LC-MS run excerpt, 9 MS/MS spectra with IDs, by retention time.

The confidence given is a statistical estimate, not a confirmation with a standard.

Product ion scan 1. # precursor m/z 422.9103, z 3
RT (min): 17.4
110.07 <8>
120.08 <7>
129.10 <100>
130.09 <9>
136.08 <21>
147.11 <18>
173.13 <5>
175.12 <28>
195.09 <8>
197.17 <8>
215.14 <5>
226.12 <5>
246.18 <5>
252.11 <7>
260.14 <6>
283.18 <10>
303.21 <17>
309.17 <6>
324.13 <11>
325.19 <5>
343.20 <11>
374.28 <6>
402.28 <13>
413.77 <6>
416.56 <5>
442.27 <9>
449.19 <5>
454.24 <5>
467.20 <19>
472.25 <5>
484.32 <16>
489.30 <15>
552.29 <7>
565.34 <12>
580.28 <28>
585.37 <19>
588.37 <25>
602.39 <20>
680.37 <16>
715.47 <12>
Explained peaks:
m/z 129.10: y_1-18
m/z 580.28: b_5
m/z 588.37: y_5
m/z 467.20: b_4
m/z 147.11: y_1
m/z 489.30: y_4
m/z 343.20: internal VDK
m/z 442.27: internal VVDK
m/z 130.09: y_1-17
m/z 110.07: H immonium
m/z 252.11: b_2
m/z 552.29: b_10-17^2
m/z 374.28: y_3
m/z 246.18: y_2
m/z 449.19: b_4-18
Candidate: NHTNLVVDKVK (confidence 0.99)
Matched intensity: 50%

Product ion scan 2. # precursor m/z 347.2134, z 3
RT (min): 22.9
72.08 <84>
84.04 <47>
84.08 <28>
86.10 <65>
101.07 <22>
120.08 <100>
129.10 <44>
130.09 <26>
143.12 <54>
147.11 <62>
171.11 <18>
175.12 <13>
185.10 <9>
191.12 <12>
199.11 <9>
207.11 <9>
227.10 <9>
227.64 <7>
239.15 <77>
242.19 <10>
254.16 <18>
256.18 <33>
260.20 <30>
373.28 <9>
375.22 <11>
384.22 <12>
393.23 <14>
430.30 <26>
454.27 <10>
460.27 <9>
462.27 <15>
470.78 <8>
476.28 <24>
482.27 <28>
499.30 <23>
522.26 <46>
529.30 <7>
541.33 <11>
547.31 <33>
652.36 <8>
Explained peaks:
m/z 120.08: b_2-17^2
m/z 72.08: V immonium
m/z 239.15: b_2-17
m/z 86.10: L/I immonium
m/z 147.11: y_1
m/z 143.12: internal GL-28
m/z 84.04: E-18 immonium
m/z 129.10: y_1-18
m/z 256.18: b_2
m/z 260.20: y_2
m/z 84.08: K-17 immonium
m/z 482.27: b_4
m/z 430.30: y_4
m/z 130.09: y_1-17
m/z 101.07: Q immonium
m/z 171.11: internal GL
m/z 254.16: internal RP
m/z 462.27: y_8-17^2
m/z 242.19: y_2-18
m/z 454.27: a_4
m/z 227.10: internal PE
m/z 373.28: y_3
m/z 199.11: internal PE-28
m/z 470.78: y_8^2
Candidate: VRPEQGLLK (confidence 0.99)
Matched intensity: 77%

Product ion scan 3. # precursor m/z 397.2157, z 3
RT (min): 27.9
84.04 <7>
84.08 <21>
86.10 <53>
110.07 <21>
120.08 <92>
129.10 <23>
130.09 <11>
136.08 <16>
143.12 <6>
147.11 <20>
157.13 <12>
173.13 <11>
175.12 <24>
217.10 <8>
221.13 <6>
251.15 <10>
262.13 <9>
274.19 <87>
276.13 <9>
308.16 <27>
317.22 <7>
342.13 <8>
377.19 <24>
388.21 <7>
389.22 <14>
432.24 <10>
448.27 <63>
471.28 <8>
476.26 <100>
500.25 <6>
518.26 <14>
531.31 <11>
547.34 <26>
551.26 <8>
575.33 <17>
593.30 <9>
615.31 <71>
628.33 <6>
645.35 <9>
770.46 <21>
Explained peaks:
m/z 476.26: b_4
m/z 274.19: y_2
m/z 615.31: y_5
m/z 448.27: a_4
m/z 308.16: y_5^2
m/z 547.34: a_5
m/z 377.19: b_3
m/z 175.12: y_1
m/z 575.33: b_5
m/z 136.08: Y immonium
m/z 518.26: y_4
m/z 389.22: y_3
m/z 342.13: internal PED
m/z 84.04: E-18 immonium
Candidate: RGYVVPEDVR (confidence 0.99)
Matched intensity: 55%

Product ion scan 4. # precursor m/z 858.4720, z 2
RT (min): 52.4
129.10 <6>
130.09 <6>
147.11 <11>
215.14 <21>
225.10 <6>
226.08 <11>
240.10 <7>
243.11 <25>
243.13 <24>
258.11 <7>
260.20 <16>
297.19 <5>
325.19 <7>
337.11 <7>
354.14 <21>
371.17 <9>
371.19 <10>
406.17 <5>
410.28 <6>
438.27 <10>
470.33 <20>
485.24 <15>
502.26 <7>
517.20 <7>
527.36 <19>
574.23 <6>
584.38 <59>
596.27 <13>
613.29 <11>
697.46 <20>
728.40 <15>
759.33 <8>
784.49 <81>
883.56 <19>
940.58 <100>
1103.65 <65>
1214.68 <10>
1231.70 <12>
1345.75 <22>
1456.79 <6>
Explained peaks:
m/z 940.58: y_10
m/z 784.49: y_8
m/z 1103.65: y_11
m/z 584.38: y_6
m/z 243.11: internal QN
m/z 243.13: b_2
m/z 1345.75: y_13
m/z 215.14: a_2
m/z 697.46: y_7
m/z 470.33: y_4
m/z 527.36: y_5
m/z 883.56: y_9
m/z 260.20: y_2
m/z 485.24: b_4
m/z 728.40: y_14-18^2
m/z 596.27: b_5-17
m/z 1231.70: y_12
m/z 147.11: y_1
m/z 613.29: b_5
m/z 371.19: b_3
m/z 1214.68: y_12-17
m/z 371.17: internal QNQ
m/z 759.33: b_6-17
m/z 325.19: internal IGGP
m/z 240.10: internal EQ-18
m/z 258.11: internal EQ
m/z 129.10: y_1-18
m/z 1456.79: y_14-17
m/z 130.09: y_1-17
m/z 406.17: internal NQY
Candidate: LEQNQYGVSIGGPIIK (confidence 0.99)
Matched intensity: 88%

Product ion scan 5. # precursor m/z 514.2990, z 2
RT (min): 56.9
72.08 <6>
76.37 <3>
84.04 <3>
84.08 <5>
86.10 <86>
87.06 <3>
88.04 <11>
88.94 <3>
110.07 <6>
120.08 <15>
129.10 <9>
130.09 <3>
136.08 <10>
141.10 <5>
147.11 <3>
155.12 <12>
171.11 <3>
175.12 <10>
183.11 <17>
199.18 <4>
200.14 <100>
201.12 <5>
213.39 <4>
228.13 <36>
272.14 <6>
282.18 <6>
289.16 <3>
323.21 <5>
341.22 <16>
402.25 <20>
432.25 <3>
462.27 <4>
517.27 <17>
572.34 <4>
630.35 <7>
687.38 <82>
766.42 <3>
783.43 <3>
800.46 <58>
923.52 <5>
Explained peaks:
m/z 200.14: a_2
m/z 86.10: L/I immonium
m/z 687.38: y_6
m/z 800.46: y_7
m/z 228.13: b_2
m/z 402.25: y_3
m/z 517.27: y_4
m/z 341.22: b_3
m/z 88.04: D immonium
m/z 175.12: y_1
m/z 630.35: y_5
m/z 272.14: y_2-17
m/z 323.21: b_3-18
m/z 171.11: internal LG
m/z 289.16: y_2
m/z 87.06: a_1
m/z 783.43: y_7-17
Candidate: NLLGIDINR (confidence 0.99)
Matched intensity: 77%

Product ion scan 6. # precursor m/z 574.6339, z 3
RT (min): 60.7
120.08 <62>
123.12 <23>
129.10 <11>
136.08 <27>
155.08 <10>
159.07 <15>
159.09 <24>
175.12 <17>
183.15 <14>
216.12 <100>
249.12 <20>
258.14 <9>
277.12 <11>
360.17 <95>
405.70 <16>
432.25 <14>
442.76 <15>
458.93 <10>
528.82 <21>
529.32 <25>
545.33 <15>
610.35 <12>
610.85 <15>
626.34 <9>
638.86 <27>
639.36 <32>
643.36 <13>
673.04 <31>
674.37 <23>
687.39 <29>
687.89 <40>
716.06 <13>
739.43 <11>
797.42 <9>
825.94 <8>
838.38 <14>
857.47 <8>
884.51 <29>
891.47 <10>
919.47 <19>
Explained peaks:
m/z 884.51: y_8
m/z 159.09: W immonium
m/z 674.37: y_6
m/z 442.76: y_8^2
m/z 545.33: y_5
m/z 432.25: y_4
m/z 838.38: b_8
m/z 129.10: y_1-18
m/z 797.42: y_14^2
m/z 258.14: y_2-18
m/z 825.94: y_15^2
Candidate: AGWDTHGLPIELGVEK (confidence 0.90)
Matched intensity: 19%

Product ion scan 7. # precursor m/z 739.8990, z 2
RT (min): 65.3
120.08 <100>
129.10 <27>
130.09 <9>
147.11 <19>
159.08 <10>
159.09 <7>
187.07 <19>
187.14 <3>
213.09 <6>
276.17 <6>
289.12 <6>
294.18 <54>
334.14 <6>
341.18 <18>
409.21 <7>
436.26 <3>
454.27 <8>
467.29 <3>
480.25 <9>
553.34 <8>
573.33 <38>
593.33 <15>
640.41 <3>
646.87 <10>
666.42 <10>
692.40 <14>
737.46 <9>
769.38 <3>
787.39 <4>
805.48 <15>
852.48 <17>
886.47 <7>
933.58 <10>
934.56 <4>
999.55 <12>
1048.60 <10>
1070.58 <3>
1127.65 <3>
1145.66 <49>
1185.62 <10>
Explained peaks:
m/z 120.08: F immonium
m/z 294.18: y_2
m/z 1145.66: y_10
m/z 573.33: y_10^2
m/z 129.10: y_1-18
m/z 147.11: y_1
m/z 187.07: b_2
m/z 341.18: internal PDK
m/z 593.33: y_5
m/z 805.48: y_7
m/z 692.40: y_6
m/z 999.55: b_9
m/z 646.87: y_11^2
m/z 933.58: y_8
m/z 159.08: a_2
m/z 666.42: internal PDKLVL
m/z 1185.62: b_11
m/z 1048.60: y_9
m/z 480.25: y_4
m/z 130.09: y_1-17
m/z 553.34: internal PDKLV
m/z 454.27: internal PDKL
m/z 886.47: b_8
m/z 409.21: y_3
m/z 334.14: b_3
m/z 213.09: internal PD
m/z 276.17: y_2-18
m/z 787.39: b_7
m/z 1127.65: y_10-18
m/z 1070.58: b_10
m/z 467.29: y_8^2
m/z 769.38: b_7-18
Candidate: DAFPDKLVLADFK (confidence 0.99)
Matched intensity: 91%

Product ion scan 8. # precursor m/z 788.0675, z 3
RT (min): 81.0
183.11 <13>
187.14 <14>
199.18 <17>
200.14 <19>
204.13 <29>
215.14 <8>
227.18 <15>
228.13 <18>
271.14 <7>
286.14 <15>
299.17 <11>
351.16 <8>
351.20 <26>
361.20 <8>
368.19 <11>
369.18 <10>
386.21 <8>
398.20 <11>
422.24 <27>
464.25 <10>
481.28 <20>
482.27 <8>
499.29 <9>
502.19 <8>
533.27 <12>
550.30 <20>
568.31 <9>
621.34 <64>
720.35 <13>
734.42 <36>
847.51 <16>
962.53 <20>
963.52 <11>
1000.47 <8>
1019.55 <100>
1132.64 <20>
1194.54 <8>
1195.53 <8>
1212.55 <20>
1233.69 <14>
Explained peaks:
m/z 1019.55: y_10
m/z 621.34: y_6
m/z 734.42: y_7
m/z 204.13: y_2
m/z 422.24: y_4
m/z 351.20: y_3
m/z 962.53: y_9
m/z 550.30: y_5
m/z 481.28: b_5-18
m/z 1212.55: b_12-18
m/z 1132.64: y_11
m/z 200.14: a_2
m/z 228.13: b_2
m/z 199.18: internal LI-28
m/z 847.51: y_8
m/z 227.18: internal LI
m/z 286.14: internal IGD
m/z 1233.69: y_12
m/z 187.14: internal TI-28
m/z 533.27: y_5-17
m/z 368.19: b_4-18
m/z 299.17: b_3
m/z 369.18: b_4-17
m/z 499.29: b_5
m/z 568.31: b_6-18
m/z 386.21: b_4
m/z 215.14: internal TI
m/z 1000.47: b_10
m/z 482.27: b_5-17
m/z 271.14: internal AQA
Candidate: QVASISANNDETIGDLIAQAFGK (confidence 0.99)
Matched intensity: 86%

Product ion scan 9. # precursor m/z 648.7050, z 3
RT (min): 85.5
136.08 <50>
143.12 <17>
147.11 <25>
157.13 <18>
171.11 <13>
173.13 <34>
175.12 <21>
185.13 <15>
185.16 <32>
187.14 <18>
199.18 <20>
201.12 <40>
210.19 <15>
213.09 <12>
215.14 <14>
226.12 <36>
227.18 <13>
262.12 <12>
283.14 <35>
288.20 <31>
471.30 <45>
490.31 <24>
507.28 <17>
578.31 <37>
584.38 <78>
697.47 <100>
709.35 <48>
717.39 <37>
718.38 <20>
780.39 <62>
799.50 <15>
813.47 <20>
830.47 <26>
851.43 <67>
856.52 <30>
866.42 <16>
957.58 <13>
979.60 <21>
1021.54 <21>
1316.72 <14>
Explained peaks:
m/z 201.12: b_2
m/z 173.13: a_2
m/z 288.20: y_2
m/z 856.52: y_8
m/z 175.12: y_1
m/z 799.50: y_7
m/z 1316.72: y_12
m/z 957.58: y_9
Candidate: TVIGSAVPDFTGGLDLILR (confidence 0.90)
Matched intensity: 17%

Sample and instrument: The specimen is from Maribacter sp. MAR_2009_72. Recorded for this sample: strain: MAR_2009_72 (DSM 29384); material: cells; medium: HaHa_100V with 0.3 g/L casamino acids; treatment: galactose; dose: 2 g/L; time: harvest at OD600 0.25. Enzyme used for proteolysis: trypsin. Setup: Q Exactive HF, HCD.